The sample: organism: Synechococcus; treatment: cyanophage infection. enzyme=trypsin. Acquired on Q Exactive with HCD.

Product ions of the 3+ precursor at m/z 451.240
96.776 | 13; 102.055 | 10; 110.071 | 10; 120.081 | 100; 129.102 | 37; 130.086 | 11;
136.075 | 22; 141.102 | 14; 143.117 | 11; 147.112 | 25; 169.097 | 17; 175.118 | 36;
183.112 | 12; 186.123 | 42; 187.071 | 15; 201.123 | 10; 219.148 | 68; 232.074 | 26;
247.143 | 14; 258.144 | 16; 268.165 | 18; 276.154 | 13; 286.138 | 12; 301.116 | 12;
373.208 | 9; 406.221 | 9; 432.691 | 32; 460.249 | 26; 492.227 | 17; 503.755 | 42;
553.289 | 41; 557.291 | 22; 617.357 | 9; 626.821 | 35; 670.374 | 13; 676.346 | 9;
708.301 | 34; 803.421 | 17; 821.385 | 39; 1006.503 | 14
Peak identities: y1 = 147.11, y2 = 276.15, y4 = 492.23, y6 = 708.30, y7 = 821.39, y8 = 1006.50, y8^2+ = 503.76, y9^2+ = 553.29, y10^2+ = 626.82, b2 = 247.14, y1-H2O = 129.10, y1-NH3 = 130.09, y2-H2O = 258.14, a2 = 219.15, IS-H2O internal = 183.11, IS internal = 201.12, imm. E = 102.06, imm. F = 120.08
Potential peptides:
1. VFVK[Carbamidomethyl]ISESEEK (confidence 0.90)
Modified residues: carbamidomethylation on K4 | Explained intensity: 58% | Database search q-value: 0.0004 | Measured neutral mass: 1350.698 Da